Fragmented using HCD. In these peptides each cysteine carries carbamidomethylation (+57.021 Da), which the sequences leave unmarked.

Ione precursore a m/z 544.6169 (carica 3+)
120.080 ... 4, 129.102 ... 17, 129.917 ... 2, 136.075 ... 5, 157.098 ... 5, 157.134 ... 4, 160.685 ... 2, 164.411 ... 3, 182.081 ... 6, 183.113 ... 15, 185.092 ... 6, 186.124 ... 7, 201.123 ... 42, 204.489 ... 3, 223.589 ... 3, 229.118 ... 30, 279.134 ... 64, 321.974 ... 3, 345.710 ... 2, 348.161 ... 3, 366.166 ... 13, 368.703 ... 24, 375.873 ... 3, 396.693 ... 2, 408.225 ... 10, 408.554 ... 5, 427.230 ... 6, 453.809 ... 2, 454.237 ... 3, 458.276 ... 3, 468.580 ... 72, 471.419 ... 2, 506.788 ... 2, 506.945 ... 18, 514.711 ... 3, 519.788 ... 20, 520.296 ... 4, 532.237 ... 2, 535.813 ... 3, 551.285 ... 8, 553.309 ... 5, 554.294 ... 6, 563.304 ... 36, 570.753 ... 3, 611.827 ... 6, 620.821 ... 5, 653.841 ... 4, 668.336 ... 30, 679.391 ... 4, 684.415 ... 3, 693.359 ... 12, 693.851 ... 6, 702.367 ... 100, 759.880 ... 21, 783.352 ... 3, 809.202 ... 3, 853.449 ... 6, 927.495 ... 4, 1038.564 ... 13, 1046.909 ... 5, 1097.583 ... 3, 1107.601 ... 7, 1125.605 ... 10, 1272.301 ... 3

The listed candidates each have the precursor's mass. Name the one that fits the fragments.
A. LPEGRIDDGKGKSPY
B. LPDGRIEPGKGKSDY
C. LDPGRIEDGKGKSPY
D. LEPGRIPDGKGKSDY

The answer is LDPGRIEDGKGKSPY, option C. The b and y ions that match come to 7 for A, 3 for B, 9 for C and 3 for D.

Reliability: 99%
Fragment ions: y1 = 182.081, y2 = 279.134, y3 = 366.166, y5 = 551.285, y7++ = 368.703, y12++ = 653.841, y13++ = 702.367, y13+++ = 468.580, y14++ = 759.880, b2 = 229.118, y13-H2O++ = 693.359, y13-NH3++ = 693.851, a2 = 201.123, internal SP-CO = 157.098, internal SP = 185.092, internal GK = 186.124, internal PGRIE = 553.309, internal PGRIED = 668.336, imm Y = 136.075